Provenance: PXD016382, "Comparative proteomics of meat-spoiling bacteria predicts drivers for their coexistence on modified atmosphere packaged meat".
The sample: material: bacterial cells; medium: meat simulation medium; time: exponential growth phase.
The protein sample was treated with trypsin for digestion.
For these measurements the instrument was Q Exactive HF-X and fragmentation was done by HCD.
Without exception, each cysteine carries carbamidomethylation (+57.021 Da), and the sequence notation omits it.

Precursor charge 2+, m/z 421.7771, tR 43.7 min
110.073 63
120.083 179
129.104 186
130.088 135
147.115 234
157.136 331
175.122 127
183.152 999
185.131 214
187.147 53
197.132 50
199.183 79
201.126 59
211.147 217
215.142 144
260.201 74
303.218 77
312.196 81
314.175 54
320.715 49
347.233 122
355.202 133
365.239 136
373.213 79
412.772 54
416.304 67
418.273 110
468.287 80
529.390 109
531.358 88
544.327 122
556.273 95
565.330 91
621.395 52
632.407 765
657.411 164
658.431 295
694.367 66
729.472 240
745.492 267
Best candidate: PITLASIK
Estimated probability: 99%
Competing matches: none
Elemental formula: C39H71N9O11
From protein: Veg family protein (CKN69_09100, A0A2R8A3H6)
Species: Carnobacterium divergens
Order taken from the database: none
Marked peaks:
147.115,y1
260.201,y2
347.233,y3
418.273,y4
531.358,y5
632.407,y6
745.492,y7
211.147,b2
312.196,b3
129.104,y1-H2O
130.088,y1-NH3
201.126,y4-NH3++
183.152,a2
412.772,parent-H2O++
157.136,internal-LA-CO
185.131,internal-LA
187.147,internal-IT-CO
197.132,internal-IT-H2O
215.142,internal-IT
373.213,internal-TLAS